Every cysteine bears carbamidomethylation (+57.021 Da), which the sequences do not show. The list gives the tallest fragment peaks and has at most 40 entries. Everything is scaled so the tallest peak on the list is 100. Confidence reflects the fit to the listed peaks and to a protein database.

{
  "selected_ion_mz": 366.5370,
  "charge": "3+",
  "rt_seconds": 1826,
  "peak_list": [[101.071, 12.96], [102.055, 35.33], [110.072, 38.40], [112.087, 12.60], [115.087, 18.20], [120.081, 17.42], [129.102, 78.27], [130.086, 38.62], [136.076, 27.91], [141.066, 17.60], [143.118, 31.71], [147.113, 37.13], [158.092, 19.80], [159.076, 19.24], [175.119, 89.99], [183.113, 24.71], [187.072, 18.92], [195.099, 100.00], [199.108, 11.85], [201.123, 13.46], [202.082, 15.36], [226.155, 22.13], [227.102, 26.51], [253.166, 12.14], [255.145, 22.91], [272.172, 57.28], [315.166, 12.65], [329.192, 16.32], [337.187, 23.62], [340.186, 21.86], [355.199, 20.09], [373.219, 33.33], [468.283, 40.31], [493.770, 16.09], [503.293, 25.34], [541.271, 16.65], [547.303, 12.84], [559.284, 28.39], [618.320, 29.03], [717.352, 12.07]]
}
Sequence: KPELAGETPR, probability 99%
Elemental formula: C47H80N14O16 | Precursor mass error: +1.4 ppm | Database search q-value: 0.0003 | Measured neutral mass: 1096.589 Da | Residues whose order the peaks leave open: K1-P2, G6-E7
Identified fragments: 175.119: y1, 272.172: y2, 373.219: y3, 559.284: y5, 226.155: b2, 355.199: b3, 468.283: b4, 158.092: y1-NH3, 255.145: y2-NH3, 541.271: y5-H2O, 337.187: b3-H2O, 340.186: PEL internal, 102.055: immonium E, 112.087: immonium R-NH3

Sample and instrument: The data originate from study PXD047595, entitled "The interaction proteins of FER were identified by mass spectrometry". In terms of species, the sample is from Arabidopsis thaliana. Immunoprecipitation-mass spectrometry was used to identify proteins interacting with the receptor-like kinase FERONIA in Arabidopsis, using FER-GFP transgenic plants. A control pull-down was compared with FER-GFP pull-downs at 0 h and 6 h. Sample conditions: genotype: FER-GFP transgenic; treatment: FER-GFP pull-down. Protease for the digest: trypsin. Instrument: Q Exactive Plus; fragmentation: HCD.